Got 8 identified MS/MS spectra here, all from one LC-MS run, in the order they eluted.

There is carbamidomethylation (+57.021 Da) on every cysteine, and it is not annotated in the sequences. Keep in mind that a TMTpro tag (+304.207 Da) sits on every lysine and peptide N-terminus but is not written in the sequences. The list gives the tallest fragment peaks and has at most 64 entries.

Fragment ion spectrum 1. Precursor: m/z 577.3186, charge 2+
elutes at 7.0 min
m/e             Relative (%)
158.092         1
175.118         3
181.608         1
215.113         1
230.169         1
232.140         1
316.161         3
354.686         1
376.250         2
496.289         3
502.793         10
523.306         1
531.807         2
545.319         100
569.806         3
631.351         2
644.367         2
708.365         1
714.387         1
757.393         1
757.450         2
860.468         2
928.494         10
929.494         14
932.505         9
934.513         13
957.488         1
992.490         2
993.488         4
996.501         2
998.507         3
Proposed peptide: AM(ox)QGLTGR
Probability correct: 0.90
Chemical formula: C41[13C]7H85N13[15N]2O15S; Theoretical neutral mass: 1152.6246 Da; Backbone bonds with an ion: 5 of 7; From protein: Splicing factor U2AF 65 kDa subunit (U2AF2, P26368); Order taken from the database: Q3-G4, L5-T6
Marked peaks: 158.09 -> y1-NH3, 175.12 -> y1, 215.11 -> y2-NH3, 232.14 -> y2, 316.16 -> y3-NH3, 376.25 -> b1, 545.32 -> prec-CH4SO^2, 631.35 -> y6, 644.37 -> b4-CH4SO, 708.37 -> b4, 714.39 -> y7-CH4SO, 757.45 -> b5-CH4SO

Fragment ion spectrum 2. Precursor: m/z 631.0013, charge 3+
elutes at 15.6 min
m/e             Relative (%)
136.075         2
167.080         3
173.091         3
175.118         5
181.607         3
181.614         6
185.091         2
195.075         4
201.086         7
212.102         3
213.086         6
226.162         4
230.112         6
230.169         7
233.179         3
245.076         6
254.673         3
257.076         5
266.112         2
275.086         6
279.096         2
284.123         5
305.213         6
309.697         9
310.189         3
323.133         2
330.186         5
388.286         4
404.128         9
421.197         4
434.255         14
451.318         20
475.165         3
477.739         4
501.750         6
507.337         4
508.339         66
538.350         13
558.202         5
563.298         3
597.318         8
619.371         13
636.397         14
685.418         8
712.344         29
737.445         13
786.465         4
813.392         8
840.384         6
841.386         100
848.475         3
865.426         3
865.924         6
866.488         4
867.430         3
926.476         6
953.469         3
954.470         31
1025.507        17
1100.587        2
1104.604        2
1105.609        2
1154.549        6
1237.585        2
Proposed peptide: EYDELAETQGK
Probability correct: 0.99
Chemical formula: C70[13C]14H133N15[15N]4O29; Theoretical neutral mass: 1889.9868 Da; Backbone bonds with an ion: 10 of 10; From protein: Lysine-specific histone demethylase 1A (KDM1A, O60341); Order taken from the database: none
Marked peaks: 136.08 -> immonium Y, 173.09 -> internal AE-CO, 201.09 -> internal AE, 212.10 -> internal TQ-H2O, 226.16 -> y1^2, 230.11 -> internal TQ, 245.08 -> internal DE, 254.67 -> y2^2, 279.10 -> internal YD, 305.21 -> cleaved tag, 310.19 -> y3-NH3^2, 434.26 -> b1, 451.32 -> y1, 508.34 -> y2, 597.32 -> b2, 619.37 -> y3-NH3, 636.40 -> y3, 712.34 -> b3, 737.45 -> y4, 813.39 -> a4, 841.39 -> b4, 848.48 -> y5-H2O, 866.49 -> y5, 926.48 -> a5, 954.47 -> b5, 1025.51 -> b6, 1154.55 -> b7, 1237.59 -> b8-H2O

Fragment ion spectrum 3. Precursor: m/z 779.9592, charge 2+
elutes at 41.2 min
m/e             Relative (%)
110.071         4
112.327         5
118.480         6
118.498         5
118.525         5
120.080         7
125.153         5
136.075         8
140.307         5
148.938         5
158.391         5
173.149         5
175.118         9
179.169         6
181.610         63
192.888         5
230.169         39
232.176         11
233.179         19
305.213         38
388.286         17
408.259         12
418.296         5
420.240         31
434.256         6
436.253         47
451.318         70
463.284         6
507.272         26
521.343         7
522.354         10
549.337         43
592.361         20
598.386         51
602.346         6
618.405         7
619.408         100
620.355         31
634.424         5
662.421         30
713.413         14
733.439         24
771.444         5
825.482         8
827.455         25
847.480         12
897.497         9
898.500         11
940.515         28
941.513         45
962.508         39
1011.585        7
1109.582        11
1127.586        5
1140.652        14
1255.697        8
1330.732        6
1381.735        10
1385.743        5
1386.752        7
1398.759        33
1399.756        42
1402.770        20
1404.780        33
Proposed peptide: MLIYDPAK
Probability correct: 0.99
Chemical formula: C60[13C]14H121N11[15N]4O18S; Theoretical neutral mass: 1557.9086 Da; Backbone bonds with an ion: 7 of 7; From protein: Cyclin-dependent kinase 1 (CDK1, P06493); Order taken from the database: none
Marked peaks: 136.08 -> immonium Y, 305.21 -> cleaved tag, 408.26 -> a1, 436.25 -> b1, 451.32 -> y1, 521.34 -> a2, 522.35 -> y2, 549.34 -> b2, 619.41 -> y3, 634.42 -> a3, 662.42 -> b3, 771.44 -> prec-NH3^2, 825.48 -> b4, 897.50 -> y5, 940.52 -> b5

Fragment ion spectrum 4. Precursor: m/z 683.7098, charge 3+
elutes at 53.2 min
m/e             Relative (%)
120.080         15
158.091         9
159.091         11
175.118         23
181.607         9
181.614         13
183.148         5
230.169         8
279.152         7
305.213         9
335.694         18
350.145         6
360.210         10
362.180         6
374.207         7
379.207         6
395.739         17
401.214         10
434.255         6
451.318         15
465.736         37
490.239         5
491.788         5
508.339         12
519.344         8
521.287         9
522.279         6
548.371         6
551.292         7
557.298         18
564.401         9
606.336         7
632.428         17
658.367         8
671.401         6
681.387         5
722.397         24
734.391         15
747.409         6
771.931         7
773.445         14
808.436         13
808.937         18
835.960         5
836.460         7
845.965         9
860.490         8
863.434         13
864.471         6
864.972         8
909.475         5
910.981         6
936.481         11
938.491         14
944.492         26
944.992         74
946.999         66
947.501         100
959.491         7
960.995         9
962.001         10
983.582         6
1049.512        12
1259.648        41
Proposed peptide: ESLRPLWEQVQGFR
Probability correct: 0.99
Chemical formula: C87[13C]7H146N24[15N]2O25; Theoretical neutral mass: 2048.1128 Da; Backbone bonds with an ion: 11 of 13; From protein: Lysosomal thioesterase PPT2 (PPT2, Q9UMR5); Order taken from the database: L3-R4, P5-L6
Marked peaks: 120.08 -> immonium F, 158.09 -> y1-NH3, 159.09 -> immonium W, 175.12 -> y1, 305.21 -> cleaved tag, 362.18 -> y3-NH3, 379.21 -> y3, 395.74 -> b4^2, 434.26 -> b1, 490.24 -> y4-NH3, 521.29 -> b2, 606.34 -> y5, 658.37 -> b8^2, 722.40 -> b9^2, 734.39 -> y6, 771.93 -> b10^2, 773.45 -> b4-NH3, 808.44 -> y13^2, 808.94 -> y13^2 M+1, 835.96 -> b11^2, 836.46 -> b11^2 M+1, 863.43 -> y7, 864.47 -> b12^2, 864.97 -> b12^2 M+1, 983.58 -> b6-NH3, 1049.51 -> y8, 1259.65 -> y10

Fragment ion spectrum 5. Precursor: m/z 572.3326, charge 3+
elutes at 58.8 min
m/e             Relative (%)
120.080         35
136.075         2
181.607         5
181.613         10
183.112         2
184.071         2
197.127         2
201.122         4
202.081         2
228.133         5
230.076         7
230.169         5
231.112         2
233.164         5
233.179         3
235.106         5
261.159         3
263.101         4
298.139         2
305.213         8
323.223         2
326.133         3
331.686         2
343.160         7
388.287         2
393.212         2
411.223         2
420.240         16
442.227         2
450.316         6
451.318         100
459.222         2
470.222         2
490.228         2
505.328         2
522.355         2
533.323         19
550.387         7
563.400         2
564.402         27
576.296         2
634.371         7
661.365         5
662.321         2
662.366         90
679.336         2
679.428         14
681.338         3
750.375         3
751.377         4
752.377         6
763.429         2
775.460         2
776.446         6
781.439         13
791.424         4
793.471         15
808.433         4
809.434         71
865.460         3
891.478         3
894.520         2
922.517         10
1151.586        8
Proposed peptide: DIEFLNDIK
Probability correct: 0.99
Chemical formula: C66[13C]14H129N13[15N]4O23; Theoretical neutral mass: 1713.9798 Da; Backbone bonds with an ion: 8 of 8; From protein: tRNA pseudouridine synthase Pus10 (PUS10, Q3MIT2); Order taken from the database: none
Marked peaks: 120.08 -> immonium F, 202.08 -> internal ND-CO, 228.13 -> internal LN, 230.08 -> internal ND, 233.16 -> internal FL-CO, 261.16 -> internal FL, 305.21 -> cleaved tag, 343.16 -> internal LND, 420.24 -> b1, 451.32 -> y1, 490.23 -> internal FLND, 505.33 -> a2, 533.32 -> b2, 564.40 -> y2, 634.37 -> a3, 662.37 -> b3, 679.43 -> y3, 775.46 -> y4-H2O, 776.45 -> y4-NH3, 781.44 -> a4, 791.42 -> b4-H2O, 793.47 -> y4, 809.43 -> b4, 894.52 -> a5, 922.52 -> b5, 1151.59 -> b7

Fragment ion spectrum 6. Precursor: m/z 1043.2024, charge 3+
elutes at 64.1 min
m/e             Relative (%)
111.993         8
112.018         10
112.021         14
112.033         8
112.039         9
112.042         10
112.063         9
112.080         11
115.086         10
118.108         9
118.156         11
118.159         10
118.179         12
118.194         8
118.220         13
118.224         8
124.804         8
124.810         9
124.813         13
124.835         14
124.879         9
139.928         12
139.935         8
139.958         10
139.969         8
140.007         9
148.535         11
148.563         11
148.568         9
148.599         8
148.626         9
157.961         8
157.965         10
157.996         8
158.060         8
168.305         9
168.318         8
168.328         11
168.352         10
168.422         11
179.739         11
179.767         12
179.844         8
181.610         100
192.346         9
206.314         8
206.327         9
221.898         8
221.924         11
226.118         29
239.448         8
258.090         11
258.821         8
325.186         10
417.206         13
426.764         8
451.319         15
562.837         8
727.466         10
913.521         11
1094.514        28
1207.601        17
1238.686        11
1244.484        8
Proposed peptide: DGGQNGFNIPQVTPCPEVGEYLK
Probability correct: 0.90
Chemical formula: C126[13C]14H217N31[15N]4O43S; Theoretical neutral mass: 3126.5941 Da; Backbone bonds with an ion: 6 of 22; From protein: Ubiquitin carboxyl-terminal hydrolase CYLD (CYLD, Q9NQC7); Order taken from the database: D1-N8, P10-C15, P16-V18, G19-E20, Y21-L22
Marked peaks: 451.32 -> y1, 727.47 -> y3, 913.52 -> y5, 1094.51 -> b8, 1207.60 -> b9, 1238.69 -> y8

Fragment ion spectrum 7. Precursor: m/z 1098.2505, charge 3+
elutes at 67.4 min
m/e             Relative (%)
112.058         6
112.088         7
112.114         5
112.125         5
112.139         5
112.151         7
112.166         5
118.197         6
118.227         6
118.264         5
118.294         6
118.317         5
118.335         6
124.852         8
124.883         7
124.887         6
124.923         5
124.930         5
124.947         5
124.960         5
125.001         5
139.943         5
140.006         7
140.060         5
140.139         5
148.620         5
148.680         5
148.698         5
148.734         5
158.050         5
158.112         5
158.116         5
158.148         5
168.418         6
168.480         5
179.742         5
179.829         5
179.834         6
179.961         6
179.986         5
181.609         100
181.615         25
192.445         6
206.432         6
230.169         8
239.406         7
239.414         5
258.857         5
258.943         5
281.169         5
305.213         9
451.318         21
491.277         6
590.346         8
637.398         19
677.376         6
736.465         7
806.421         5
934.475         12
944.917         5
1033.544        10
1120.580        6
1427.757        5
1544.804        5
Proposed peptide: ADVSEQVSNGPVESVTLENSPLVWK
Probability correct: 0.90
Chemical formula: C133[13C]14H236N32[15N]4O48; Theoretical neutral mass: 3291.7484 Da; Backbone bonds with an ion: 10 of 24; From protein: Striatin-4 (STRN4, Q9NRL3); Order taken from the database: A1-D2, N9-L22
Marked peaks: 305.21 -> cleaved tag, 451.32 -> y1, 491.28 -> b2, 590.35 -> b3, 637.40 -> y2, 677.38 -> b4, 736.47 -> y3, 806.42 -> b5, 934.48 -> b6, 1033.54 -> b7, 1120.58 -> b8

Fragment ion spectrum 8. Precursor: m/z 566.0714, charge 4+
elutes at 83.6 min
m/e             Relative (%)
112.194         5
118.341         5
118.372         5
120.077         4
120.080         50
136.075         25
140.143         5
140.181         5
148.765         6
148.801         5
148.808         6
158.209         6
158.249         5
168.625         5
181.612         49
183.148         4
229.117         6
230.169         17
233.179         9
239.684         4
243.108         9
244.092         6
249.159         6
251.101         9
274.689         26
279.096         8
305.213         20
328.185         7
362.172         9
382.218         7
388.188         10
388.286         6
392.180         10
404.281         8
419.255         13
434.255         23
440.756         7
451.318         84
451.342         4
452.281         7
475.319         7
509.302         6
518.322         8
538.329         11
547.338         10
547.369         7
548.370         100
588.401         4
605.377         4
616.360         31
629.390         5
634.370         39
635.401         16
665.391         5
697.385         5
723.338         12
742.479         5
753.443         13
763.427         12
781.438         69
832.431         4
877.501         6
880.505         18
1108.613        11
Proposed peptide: ELSFVLDYINQSPK
Probability correct: 0.99
Chemical formula: C92[13C]14H167N19[15N]4O30; Theoretical neutral mass: 2260.2600 Da; Backbone bonds with an ion: 10 of 13; From protein: WD repeat-containing protein 75 (WDR75, Q8IWA0); Order taken from the database: L6-D7, Y8-I9, N10-Q11
Marked peaks: 120.08 -> immonium F, 136.08 -> immonium Y, 229.12 -> internal LD, 243.11 -> internal NQ, 251.10 -> internal DY-CO, 274.69 -> y2^2, 279.10 -> internal DY, 305.21 -> cleaved tag, 328.19 -> internal VLD, 392.18 -> internal LDY, 434.26 -> b1, 451.32 -> y1, 547.34 -> b2, 548.37 -> y2, 616.36 -> b3-H2O, 634.37 -> b3, 635.40 -> y3, 753.44 -> a4, 763.43 -> b4-H2O, 781.44 -> b4, 877.50 -> y5, 880.51 -> b5, 1108.61 -> b7

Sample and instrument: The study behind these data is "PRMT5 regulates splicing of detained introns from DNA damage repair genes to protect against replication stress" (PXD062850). The sample under study is from Homo sapiens. Recorded for this sample: material: Merkel cell carcinoma cells. The protease used was trypsin. Peptides were fragmented with HCD and the spectra were recorded on Orbitrap Eclipse.